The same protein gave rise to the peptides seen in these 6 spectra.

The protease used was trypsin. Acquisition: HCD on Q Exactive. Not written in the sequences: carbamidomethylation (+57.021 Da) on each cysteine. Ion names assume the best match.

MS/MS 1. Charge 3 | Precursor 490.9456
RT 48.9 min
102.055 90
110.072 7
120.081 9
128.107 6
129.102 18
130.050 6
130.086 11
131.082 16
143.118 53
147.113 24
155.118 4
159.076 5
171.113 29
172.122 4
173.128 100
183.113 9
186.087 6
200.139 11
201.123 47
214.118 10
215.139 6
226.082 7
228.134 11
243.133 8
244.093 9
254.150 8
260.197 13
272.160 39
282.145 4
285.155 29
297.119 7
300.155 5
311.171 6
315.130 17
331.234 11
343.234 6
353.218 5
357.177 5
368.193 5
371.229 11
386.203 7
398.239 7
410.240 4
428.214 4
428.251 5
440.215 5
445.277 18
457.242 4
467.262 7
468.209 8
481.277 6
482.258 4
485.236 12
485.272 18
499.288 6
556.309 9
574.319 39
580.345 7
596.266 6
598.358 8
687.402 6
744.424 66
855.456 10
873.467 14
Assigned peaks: [(147.113, "y1"), (260.197, "y2"), (331.234, "y3"), (445.277, "y4"), (574.319, "y5"), (687.402, "y6"), (744.424, "y7"), (873.467, "y8"), (201.123, "b2"), (272.160, "b3"), (371.229, "b4"), (485.272, "b5"), (598.358, "b6"), (129.102, "y1-H2O"), (130.086, "y1-NH3"), (428.251, "y4-NH3"), (556.309, "y5-H2O"), (855.456, "y8-H2O"), (183.113, "b2-H2O"), (254.150, "b3-H2O"), (353.218, "b4-H2O"), (467.262, "b5-H2O"), (580.345, "b6-H2O"), (173.128, "a2"), (343.234, "a4"), (143.118, "internal-VA-CO"), (171.113, "internal-VA"), (186.087, "internal-NA"), (200.139, "internal-NL-CO"), (214.118, "internal-VN"), (215.139, "internal-LE-CO"), (226.082, "internal-EN-H2O"), (228.134, "internal-NL"), (243.133, "internal-LE"), (244.093, "internal-EN"), (282.145, "internal-LEG-H2O"), (285.155, "internal-AVN"), (297.119, "internal-ENA-H2O"), (300.155, "internal-LEG"), (315.130, "internal-ENA"), (357.177, "internal-NLE"), (398.239, "internal-AVNL"), (428.214, "internal-IENA"), (102.055, "imm(E)")]
Shortlist:
#1 TVAVNLEGIENALK [0.99]

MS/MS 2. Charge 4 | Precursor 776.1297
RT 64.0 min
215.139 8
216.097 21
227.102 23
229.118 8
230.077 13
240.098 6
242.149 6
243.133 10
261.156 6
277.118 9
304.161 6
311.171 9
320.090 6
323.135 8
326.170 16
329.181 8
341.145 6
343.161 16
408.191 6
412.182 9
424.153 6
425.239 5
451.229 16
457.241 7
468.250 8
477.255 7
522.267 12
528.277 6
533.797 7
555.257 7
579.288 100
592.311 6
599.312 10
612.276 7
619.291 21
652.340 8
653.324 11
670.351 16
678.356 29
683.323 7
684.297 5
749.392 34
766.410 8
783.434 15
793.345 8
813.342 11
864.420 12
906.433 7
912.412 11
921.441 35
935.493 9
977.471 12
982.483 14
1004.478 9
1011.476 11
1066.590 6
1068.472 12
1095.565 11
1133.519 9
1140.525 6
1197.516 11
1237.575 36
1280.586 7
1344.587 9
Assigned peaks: [(304.161, "y2"), (451.229, "y3"), (522.267, "y4"), (579.288, "y5"), (678.356, "y6"), (749.392, "y7"), (864.420, "y8"), (921.441, "y9"), (1068.472, "y10"), (1197.516, "y11"), (1344.587, "y12"), (216.097, "b2"), (329.181, "b3"), (457.241, "b4"), (528.277, "b5"), (599.312, "b6"), (670.351, "b7"), (783.434, "b8"), (1004.478, "y10-CH4SO"), (1133.519, "y11-CH4SO"), (1280.586, "y12-CH4SO"), (311.171, "b3-H2O"), (652.340, "b7-H2O"), (653.324, "b7-NH3"), (766.410, "b8-NH3"), (1066.590, "b11-H2O"), (215.139, "internal-TL"), (242.149, "internal-LQ"), (243.133, "internal-LE"), (277.118, "internal-FE"), (320.090, "internal-M[Oxidation]GD"), (343.161, "internal-GDAV"), (424.153, "internal-FEM[Oxidation]")]
Shortlist:
#1 NTLQAAALSTILEQTAMFEM[Oxidation]GDAVGAFER [0.99]

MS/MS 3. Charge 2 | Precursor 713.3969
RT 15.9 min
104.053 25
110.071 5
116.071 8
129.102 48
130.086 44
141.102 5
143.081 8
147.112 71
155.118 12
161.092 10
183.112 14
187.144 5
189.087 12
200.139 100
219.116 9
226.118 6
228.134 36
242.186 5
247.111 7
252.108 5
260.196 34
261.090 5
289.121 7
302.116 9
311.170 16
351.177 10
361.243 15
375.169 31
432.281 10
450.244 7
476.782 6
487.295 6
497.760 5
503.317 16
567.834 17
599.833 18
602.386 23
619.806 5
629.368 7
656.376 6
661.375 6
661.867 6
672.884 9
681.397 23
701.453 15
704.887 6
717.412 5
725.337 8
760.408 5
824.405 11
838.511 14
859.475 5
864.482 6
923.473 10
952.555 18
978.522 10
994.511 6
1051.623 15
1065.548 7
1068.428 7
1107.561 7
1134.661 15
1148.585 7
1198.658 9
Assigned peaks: [(147.112, "y1"), (260.196, "y2"), (361.243, "y3"), (432.281, "y4"), (503.317, "y5"), (602.386, "y6"), (701.453, "y7"), (838.511, "y8"), (952.555, "y9"), (476.782, "y9 2+"), (1051.623, "y10"), (1198.658, "y11"), (599.833, "y11 2+"), (656.376, "y12 2+"), (228.134, "b2"), (375.169, "b3"), (725.337, "b6"), (824.405, "b7"), (923.473, "b8"), (994.511, "b9"), (497.760, "b9 2+"), (1065.548, "b10"), (129.102, "y1-H2O"), (130.086, "y1-NH3"), (242.186, "y2-H2O"), (1134.661, "y11-CH4SO"), (567.834, "y11-CH4SO 2+"), (311.170, "b3-CH4SO"), (760.408, "b7-CH4SO"), (859.475, "b8-CH4SO"), (1148.585, "b11-H2O"), (200.139, "a2"), (681.397, "precursor-CH4SO 2+"), (704.887, "precursor-NH3 2+"), (143.081, "internal-AA"), (219.116, "internal-M[Oxidation]V-CO"), (247.111, "internal-M[Oxidation]V"), (252.108, "internal-NH"), (351.177, "internal-VNH"), (450.244, "internal-VNHV"), (104.053, "imm(M)"), (110.071, "imm(H)")]
Shortlist:
#1 NIM[Oxidation]VNHVVAATLK [0.99]
Further peaks fit a co-eluting peptide: STMENFDKDVLK (2+, m/z 713.85): b2 189.087, y6 717.412, y7 864.482, y8 978.522, b9 1068.428, y9 1107.561

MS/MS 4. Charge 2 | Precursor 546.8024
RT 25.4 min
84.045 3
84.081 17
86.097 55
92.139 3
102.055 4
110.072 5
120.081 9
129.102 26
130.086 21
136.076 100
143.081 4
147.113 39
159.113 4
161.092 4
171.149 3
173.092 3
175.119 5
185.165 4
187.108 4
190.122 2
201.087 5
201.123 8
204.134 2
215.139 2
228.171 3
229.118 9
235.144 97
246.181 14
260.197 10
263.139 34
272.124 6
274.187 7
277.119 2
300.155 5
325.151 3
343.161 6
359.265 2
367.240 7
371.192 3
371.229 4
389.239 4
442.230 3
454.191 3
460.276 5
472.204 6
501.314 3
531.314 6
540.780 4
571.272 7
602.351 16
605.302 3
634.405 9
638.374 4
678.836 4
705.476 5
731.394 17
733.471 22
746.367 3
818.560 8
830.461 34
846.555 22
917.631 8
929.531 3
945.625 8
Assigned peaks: [(147.113, "y1"), (260.197, "y2"), (389.239, "y3"), (460.276, "y4"), (531.314, "y5"), (602.351, "y6"), (731.394, "y7"), (830.461, "y8"), (929.531, "y9"), (263.139, "b2"), (129.102, "y1-H2O"), (130.086, "y1-NH3"), (371.229, "y3-H2O"), (235.144, "a2"), (143.081, "internal-AA"), (173.092, "internal-EA-CO"), (201.087, "internal-EA"), (201.123, "internal-VE-CO"), (229.118, "internal-VE"), (272.124, "internal-EAA"), (300.155, "internal-VEA"), (343.161, "internal-EAAA"), (371.192, "internal-VEAA"), (84.045, "imm(E-H2O)"), (84.081, "imm(K-NH3)"), (86.097, "imm(L/I)"), (102.055, "imm(E)"), (136.076, "imm(Y)")]
Shortlist:
#1 YVVEAAAEIK [0.99]
Further peaks fit a co-eluting peptide: IPRPAVVLVK (2+, m/z 546.37): y2 246.181, y3 359.265, b6 634.405, b7 733.471, b8 846.555, b9 945.625

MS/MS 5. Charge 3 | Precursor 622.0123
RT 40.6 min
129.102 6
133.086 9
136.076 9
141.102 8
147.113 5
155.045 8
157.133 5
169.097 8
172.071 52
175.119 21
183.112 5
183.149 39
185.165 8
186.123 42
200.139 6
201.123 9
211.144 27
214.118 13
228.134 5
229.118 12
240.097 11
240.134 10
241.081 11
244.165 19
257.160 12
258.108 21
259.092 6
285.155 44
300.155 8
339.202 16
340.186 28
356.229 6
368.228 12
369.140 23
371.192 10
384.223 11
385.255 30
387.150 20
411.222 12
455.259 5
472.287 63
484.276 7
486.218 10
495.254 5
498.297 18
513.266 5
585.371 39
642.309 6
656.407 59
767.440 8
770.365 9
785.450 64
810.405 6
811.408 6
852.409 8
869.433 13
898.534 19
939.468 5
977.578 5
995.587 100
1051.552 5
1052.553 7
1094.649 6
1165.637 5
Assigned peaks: [(175.119, "y1"), (385.255, "y3"), (472.287, "y4"), (585.371, "y5"), (656.407, "y6"), (785.450, "y7"), (898.534, "y8"), (995.587, "y9"), (498.297, "y9 2+"), (1094.649, "y10"), (172.071, "b2"), (285.155, "b3"), (384.223, "b4"), (513.266, "b5"), (642.309, "b6"), (770.365, "b7"), (869.433, "b8"), (368.228, "y3-NH3"), (455.259, "y4-NH3"), (228.134, "y4-NH3 2+"), (767.440, "y7-H2O"), (977.578, "y9-H2O"), (155.045, "b2-NH3"), (495.254, "b5-H2O"), (852.409, "b8-NH3"), (257.160, "a3"), (356.229, "a4"), (183.112, "internal-LS-H2O"), (183.149, "internal-PL-CO"), (201.123, "internal-LS"), (211.144, "internal-PL"), (229.118, "internal-VE"), (240.097, "internal-EQ-H2O"), (241.081, "internal-EE-H2O"), (258.108, "internal-EQ"), (259.092, "internal-EE"), (340.186, "internal-PLE"), (369.140, "internal-EEQ-H2O"), (387.150, "internal-EEQ"), (411.222, "internal-PLEA"), (486.218, "internal-VEEQ")]
Shortlist:
#1 GNLVEEQVPLEALSPLR [0.99]

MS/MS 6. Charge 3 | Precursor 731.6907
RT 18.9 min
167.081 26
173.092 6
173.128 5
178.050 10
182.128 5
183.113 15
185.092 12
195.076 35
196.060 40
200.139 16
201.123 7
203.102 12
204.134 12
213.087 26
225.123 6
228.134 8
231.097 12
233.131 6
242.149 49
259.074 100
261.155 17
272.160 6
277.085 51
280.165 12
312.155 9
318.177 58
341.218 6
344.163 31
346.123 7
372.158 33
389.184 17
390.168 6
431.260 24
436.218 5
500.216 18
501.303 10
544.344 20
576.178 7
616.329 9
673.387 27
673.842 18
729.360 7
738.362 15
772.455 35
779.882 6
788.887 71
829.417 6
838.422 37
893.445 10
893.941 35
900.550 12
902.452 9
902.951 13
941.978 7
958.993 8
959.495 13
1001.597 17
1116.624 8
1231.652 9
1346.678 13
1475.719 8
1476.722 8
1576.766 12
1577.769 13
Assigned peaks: [(204.134, "y2"), (261.155, "y3"), (318.177, "y4"), (431.260, "y5"), (544.344, "y6"), (673.387, "y7"), (772.455, "y8"), (900.550, "y9"), (1001.597, "y10"), (501.303, "y10 2+"), (1116.624, "y11"), (1231.652, "y12"), (616.329, "y12 2+"), (1346.678, "y13"), (673.842, "y13 2+"), (1475.719, "y14"), (738.362, "y14 2+"), (1576.766, "y15"), (788.887, "y15 2+"), (838.422, "y16 2+"), (902.452, "y17 2+"), (958.993, "y18 2+"), (277.085, "b2"), (390.168, "b3"), (729.360, "y14-H2O 2+"), (779.882, "y15-H2O 2+"), (829.417, "y16-H2O 2+"), (893.445, "y17-H2O 2+"), (893.941, "y17-NH3 2+"), (213.087, "b2-CH4SO"), (259.074, "b2-H2O"), (372.158, "b3-H2O"), (500.216, "b4-H2O"), (173.128, "internal-VT-CO"), (183.113, "internal-VT-H2O"), (200.139, "internal-QV-CO"), (201.123, "internal-VT"), (203.102, "internal-TE-CO"), (228.134, "internal-QV"), (231.097, "internal-TE"), (242.149, "internal-IQ"), (341.218, "internal-IQV"), (346.123, "internal-TED"), (389.184, "internal-M[Oxidation]IQ"), (902.951, "y17 2+ 13C"), (959.495, "y18 2+ 13C"), (1476.722, "y14 13C"), (1577.769, "y15 13C")]
Shortlist:
#1 EM[Oxidation]IQVTEDDDTKVELLGGGK [0.99]

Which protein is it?
Methyl-coenzyme M reductase I subunit beta (mcrB, O27236, Methanothermobacter thermautotrophicus).

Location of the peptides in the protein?
GNLVEEQVPLEALSPLR (15-31), TVAVNLEGIENALK (45-58), EMIQVTEDDDTKVELLGGGK (91-110), NIMVNHVVAATLK (194-206), NTLQAAALSTILEQTAMFEMGDAVGAFER (207-235), YVVEAAAEIK (431-440).

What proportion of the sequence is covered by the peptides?
103 of 443 residues covered (23%).